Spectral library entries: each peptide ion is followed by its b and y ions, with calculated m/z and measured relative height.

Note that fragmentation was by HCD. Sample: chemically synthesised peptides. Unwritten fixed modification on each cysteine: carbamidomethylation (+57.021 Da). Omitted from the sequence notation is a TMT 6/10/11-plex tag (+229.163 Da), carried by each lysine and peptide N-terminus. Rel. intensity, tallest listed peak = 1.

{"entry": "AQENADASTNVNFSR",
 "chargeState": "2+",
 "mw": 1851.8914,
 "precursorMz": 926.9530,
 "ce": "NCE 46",
 "peakList": [[301.207,1.00,"b1"],[858.415,0.71,"b6"],[429.266,0.69,"b2"],[175.119,0.64,"y1"],[672.351,0.50,"b4"],[558.308,0.47,"b3"],[995.490,0.29,"y9"],[262.151,0.18,"y2"],[743.389,0.17,"b5"],[929.453,0.16,"b7"],[409.219,0.14,"y3"],[523.262,0.11,"y4"],[622.331,0.10,"y5"],[736.374,0.07,"y6"],[1016.485,0.07,"b8"],[837.421,0.05,"y7"],[924.453,0.04,"y8"],[1110.517,0.03,"y10"],[1181.555,0.02,"y11"],[1231.575,0.02,"b10"],[1295.597,0.02,"y12"],[1117.532,0.01,"b9"]]}

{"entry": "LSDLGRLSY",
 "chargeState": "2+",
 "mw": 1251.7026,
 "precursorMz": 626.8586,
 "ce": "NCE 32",
 "peakList": [[545.313,1.00,"b3"],[708.404,0.43,"y6"],[436.264,0.13,"b6²⁺"],[910.463,0.13,"y8"],[536.322,0.09,"b8²⁺"],[658.397,0.08,"b4"],[343.254,0.06,"b1"],[269.113,0.05,"y2"],[715.419,0.04,"b5"],[182.081,0.03,"y1"],[492.806,0.03,"b7²⁺"],[823.431,0.03,"y7"],[430.286,0.02,"b2"],[595.320,0.02,"y5"]]}

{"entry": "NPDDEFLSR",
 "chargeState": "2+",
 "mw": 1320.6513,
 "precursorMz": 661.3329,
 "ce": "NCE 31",
 "peakList": [[344.213,1.00,"b1"],[651.346,0.77,"y5"],[671.320,0.68,"b4"],[978.453,0.68,"y8"],[800.362,0.44,"b5"],[766.373,0.43,"y6"],[175.119,0.40,"y1"],[556.293,0.40,"b3"],[947.431,0.35,"b6"],[522.303,0.31,"y4"],[1060.515,0.16,"b7"],[1147.547,0.11,"b8"],[262.151,0.07,"y2"],[375.235,0.04,"y3"],[441.266,0.04,"b2"],[881.400,0.04,"y7"],[489.730,0.03,"y8²⁺"]]}

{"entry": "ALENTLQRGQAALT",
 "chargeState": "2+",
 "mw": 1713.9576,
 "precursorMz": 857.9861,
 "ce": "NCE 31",
 "peakList": [[798.457,1.00,"b13²⁺"],[741.915,0.92,"b12²⁺"],[301.207,0.34,"b1"],[706.396,0.33,"b11²⁺"],[670.878,0.22,"b10²⁺"],[414.291,0.20,"b2"],[543.334,0.19,"b3"],[578.338,0.17,"b8²⁺"],[871.509,0.17,"b6"],[758.425,0.14,"b5"],[1172.638,0.14,"y11"],[1414.765,0.14,"y13"],[657.377,0.13,"b4"],[1301.681,0.12,"y12"],[999.567,0.11,"b7"],[844.464,0.07,"y8"],[606.849,0.06,"b9²⁺"],[716.405,0.06,"y7"],[233.150,0.05,"y2"],[957.548,0.05,"y9"],[1058.595,0.05,"y10"],[120.066,0.01,"y1"]]}

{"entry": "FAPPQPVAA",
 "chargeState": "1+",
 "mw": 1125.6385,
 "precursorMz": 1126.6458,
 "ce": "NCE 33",
 "peakList": [[679.377,1.00,"y7"],[448.276,0.55,"b2"],[770.440,0.32,"b5"],[377.239,0.23,"b1"],[357.213,0.13,"y4"],[545.328,0.13,"b3"],[582.325,0.07,"y6"],[966.561,0.07,"b7"],[1037.598,0.06,"b8"],[750.414,0.05,"y8"]]}

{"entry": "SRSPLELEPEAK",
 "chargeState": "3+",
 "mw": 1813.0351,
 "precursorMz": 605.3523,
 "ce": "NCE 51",
 "peakList": [[447.313,1.00,"y2"],[450.261,0.84,"b6²⁺"],[376.276,0.73,"y1"],[576.355,0.55,"y3"],[237.155,0.53,"b2²⁺"],[673.408,0.47,"y4"],[899.515,0.35,"b6"],[473.303,0.27,"b2"],[317.202,0.24,"b1"],[385.740,0.24,"b5²⁺"],[280.671,0.15,"b3²⁺"],[770.472,0.13,"b5"],[329.198,0.11,"b4²⁺"],[506.803,0.07,"b7²⁺"],[560.335,0.07,"b3"],[571.324,0.05,"b8²⁺"],[657.388,0.05,"b4"],[1012.599,0.04,"b7"],[337.208,0.02,"y4²⁺"],[802.451,0.02,"y5"],[1141.641,0.02,"b8"]]}

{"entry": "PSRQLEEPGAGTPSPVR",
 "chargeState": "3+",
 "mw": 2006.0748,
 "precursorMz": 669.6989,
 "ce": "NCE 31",
 "peakList": [[535.296,1.00,"b7²⁺"],[938.505,0.88,"y10"],[175.119,0.38,"y1"],[470.774,0.38,"b6²⁺"],[555.325,0.38,"y5"],[726.886,0.38,"b12²⁺"],[469.756,0.25,"y10²⁺"],[713.394,0.25,"y7"],[818.928,0.25,"b14²⁺"],[841.453,0.25,"y9"],[916.989,0.25,"b16²⁺"],[1069.584,0.25,"b7"],[612.333,0.12,"b9²⁺"],[647.851,0.12,"b10²⁺"],[676.362,0.12,"b11²⁺"],[940.541,0.12,"b6"],[1067.548,0.12,"y11"]]}

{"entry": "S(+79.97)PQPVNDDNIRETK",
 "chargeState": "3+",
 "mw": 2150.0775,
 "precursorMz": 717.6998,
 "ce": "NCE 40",
 "peakList": [[495.301,1.00,"y6²⁺"],[552.814,0.88,"y7²⁺"],[765.410,0.86,"y11²⁺"],[376.276,0.76,"y1"],[397.169,0.69,"b1"],[877.965,0.44,"y13²⁺"],[477.323,0.37,"y2"],[606.366,0.32,"y3"],[622.280,0.29,"b3"],[1529.812,0.19,"y11"],[667.349,0.17,"y9²⁺"],[438.279,0.14,"y5²⁺"],[610.328,0.10,"y8²⁺"],[716.883,0.08,"y10²⁺"],[989.594,0.08,"y6"],[1333.691,0.08,"y9"],[381.737,0.06,"y4²⁺"],[1104.621,0.05,"y7"]]}

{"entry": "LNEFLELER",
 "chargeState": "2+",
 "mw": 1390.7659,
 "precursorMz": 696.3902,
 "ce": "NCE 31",
 "peakList": [[975.535,1.00,"b6"],[175.119,0.97,"y1"],[1217.661,0.54,"b8"],[1049.526,0.51,"y8"],[417.246,0.49,"y3"],[733.408,0.44,"b4"],[846.492,0.38,"b5"],[343.254,0.36,"b1"],[586.340,0.35,"b3"],[1088.619,0.29,"b7"],[806.441,0.27,"y6"],[457.297,0.11,"b2"],[935.483,0.11,"y7"],[659.372,0.09,"y5"],[304.162,0.05,"y2"],[546.288,0.05,"y4"]]}